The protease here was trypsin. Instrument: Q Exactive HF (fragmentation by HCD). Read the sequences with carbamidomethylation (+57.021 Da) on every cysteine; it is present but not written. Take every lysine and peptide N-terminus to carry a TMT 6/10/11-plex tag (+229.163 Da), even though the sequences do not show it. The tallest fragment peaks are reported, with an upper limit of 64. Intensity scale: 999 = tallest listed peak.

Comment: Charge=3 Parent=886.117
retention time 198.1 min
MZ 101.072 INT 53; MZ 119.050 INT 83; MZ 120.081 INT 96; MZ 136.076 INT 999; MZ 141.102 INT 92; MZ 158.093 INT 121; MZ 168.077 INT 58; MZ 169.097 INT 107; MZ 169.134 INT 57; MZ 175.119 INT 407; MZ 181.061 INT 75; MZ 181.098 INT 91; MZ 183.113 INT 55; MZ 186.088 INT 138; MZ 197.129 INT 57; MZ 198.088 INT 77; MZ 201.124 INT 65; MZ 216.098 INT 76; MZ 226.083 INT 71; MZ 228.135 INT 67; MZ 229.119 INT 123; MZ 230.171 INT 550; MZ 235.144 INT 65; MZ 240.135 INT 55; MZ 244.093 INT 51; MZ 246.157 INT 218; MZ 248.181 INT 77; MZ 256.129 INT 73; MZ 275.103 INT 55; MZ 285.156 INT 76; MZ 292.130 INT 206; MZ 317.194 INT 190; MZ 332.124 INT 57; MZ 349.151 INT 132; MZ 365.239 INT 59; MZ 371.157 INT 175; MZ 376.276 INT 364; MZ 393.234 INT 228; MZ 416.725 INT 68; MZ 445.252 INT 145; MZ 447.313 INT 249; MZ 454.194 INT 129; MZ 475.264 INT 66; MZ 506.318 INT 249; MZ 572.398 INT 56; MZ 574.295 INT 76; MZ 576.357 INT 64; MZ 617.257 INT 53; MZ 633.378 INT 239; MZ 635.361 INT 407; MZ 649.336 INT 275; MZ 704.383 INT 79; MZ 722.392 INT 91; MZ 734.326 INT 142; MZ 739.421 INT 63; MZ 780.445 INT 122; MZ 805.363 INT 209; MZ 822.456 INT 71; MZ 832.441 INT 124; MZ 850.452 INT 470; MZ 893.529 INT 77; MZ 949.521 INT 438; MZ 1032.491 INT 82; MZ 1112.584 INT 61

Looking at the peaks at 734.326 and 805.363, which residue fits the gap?
The gap is 71.037, which matches alanine (A), residue mass 71.037.

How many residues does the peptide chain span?
Length: 21 residues.

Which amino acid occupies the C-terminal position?
R, that is, arginine.

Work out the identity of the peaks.
y(1)+ +R: 175.12
y(2)+ +A: 246.16
y(3)+ +A: 317.19
y(4)+ +Q: 445.25
y(5)+ +E: 574.30
y(6)+ +C: 734.33
y(7)+ +A: 805.36
y(9)+ +NL: 1032.49
b(1)+ +Y: 393.23
b(2)+ +I: 506.32
b(3)+ +E: 635.36
b(4)+ +S: 722.39
b(5)+ +Q: 850.45
b(6)+ +V: 949.52
b(7)+ +Y: 1112.58
y(1)-NH3+: 158.09
b(4)-H2O+: 704.38
b(5)-H2O+: 832.44
a(1)+: 365.24
a(5)+: 822.46
int(QG): 186.09
int(SQ-H2O): 198.09
int(VE-CO): 201.12
int(SQ): 216.10
int(EN-H2O): 226.08
int(QV): 228.14
int(VE): 229.12
int(EN): 244.09
int(QGV): 285.16
int(YQ): 292.13
int(YQG): 349.15
immonium Q: 101.07
immonium Y: 136.08
tag ion: 230.17

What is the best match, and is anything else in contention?
YIESQVYQGVVENLACEQAAR 0.99